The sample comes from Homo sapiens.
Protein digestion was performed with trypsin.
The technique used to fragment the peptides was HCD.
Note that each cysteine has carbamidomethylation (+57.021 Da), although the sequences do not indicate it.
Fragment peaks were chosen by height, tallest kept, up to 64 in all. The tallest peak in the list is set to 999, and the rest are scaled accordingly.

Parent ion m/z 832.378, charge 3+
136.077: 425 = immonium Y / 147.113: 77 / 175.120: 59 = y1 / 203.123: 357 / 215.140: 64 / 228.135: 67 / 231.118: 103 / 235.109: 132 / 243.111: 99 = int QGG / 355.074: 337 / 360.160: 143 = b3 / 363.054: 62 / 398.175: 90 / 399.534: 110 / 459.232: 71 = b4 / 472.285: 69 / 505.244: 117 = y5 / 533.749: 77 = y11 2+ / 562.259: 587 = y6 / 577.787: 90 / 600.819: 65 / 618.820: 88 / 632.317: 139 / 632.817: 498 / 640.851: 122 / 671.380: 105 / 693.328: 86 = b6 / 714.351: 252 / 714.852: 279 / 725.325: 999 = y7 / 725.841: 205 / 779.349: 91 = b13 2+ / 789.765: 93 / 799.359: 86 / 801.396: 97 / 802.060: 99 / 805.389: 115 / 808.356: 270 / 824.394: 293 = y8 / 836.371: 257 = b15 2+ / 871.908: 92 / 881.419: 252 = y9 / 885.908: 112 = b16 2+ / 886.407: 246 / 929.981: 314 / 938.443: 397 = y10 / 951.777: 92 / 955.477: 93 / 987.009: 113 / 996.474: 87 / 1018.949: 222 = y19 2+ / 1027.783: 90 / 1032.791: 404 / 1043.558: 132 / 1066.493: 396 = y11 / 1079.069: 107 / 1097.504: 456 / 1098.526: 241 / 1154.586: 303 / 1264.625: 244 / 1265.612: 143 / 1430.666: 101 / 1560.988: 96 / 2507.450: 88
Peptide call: LDMVPHLETDM[Oxidation]MQGGVYGSGGER
Confidence: 55%
Could also be: LDMVPHLETDMM[Oxidation]QGGVYGSGGER (confidence 45%)
Same sequence; the site is what is uncertain.